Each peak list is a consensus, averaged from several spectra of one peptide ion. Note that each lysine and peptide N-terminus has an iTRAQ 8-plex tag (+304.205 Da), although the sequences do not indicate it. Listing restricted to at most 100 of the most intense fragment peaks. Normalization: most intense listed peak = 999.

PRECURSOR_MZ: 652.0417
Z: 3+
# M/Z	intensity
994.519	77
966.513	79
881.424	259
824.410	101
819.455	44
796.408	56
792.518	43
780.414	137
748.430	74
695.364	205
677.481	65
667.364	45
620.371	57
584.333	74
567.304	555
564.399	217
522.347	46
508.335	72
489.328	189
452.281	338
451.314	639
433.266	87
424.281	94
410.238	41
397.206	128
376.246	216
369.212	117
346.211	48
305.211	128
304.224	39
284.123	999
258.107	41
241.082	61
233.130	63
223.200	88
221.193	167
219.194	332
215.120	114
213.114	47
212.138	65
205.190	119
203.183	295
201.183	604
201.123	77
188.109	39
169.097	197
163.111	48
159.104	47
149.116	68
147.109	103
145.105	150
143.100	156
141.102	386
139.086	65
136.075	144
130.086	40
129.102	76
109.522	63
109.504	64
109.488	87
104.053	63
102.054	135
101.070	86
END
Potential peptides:
* FDQEGLPADLIK: very strong, 99%
Modifications: only the fixed ones
Elemental formula: C75[13C]14H144N20[15N]2O26
Monoisotopic mass: 1953.1033 Da
Intensity explained: 45%
Backbone bonds with an ion: 10 of 11
Organism: Arabidopsis thaliana
Fragment matches: [(451.314, "y1"), (564.399, "y2"), (677.481, "y3"), (792.518, "y4"), (452.281, "b1"), (567.304, "b2"), (695.364, "b3"), (824.410, "b4"), (881.424, "b5"), (994.519, "b6"), (424.281, "a1"), (667.364, "a3"), (796.408, "a4"), (966.513, "a6"), (284.123, "int PAD"), (397.206, "int EGLP"), (101.070, "imm(Q)"), (102.054, "imm(E)"), (305.211, "cleaved tag")]

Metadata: The origin of the sample is Arabidopsis thaliana. Note that fragmentation was by HCD.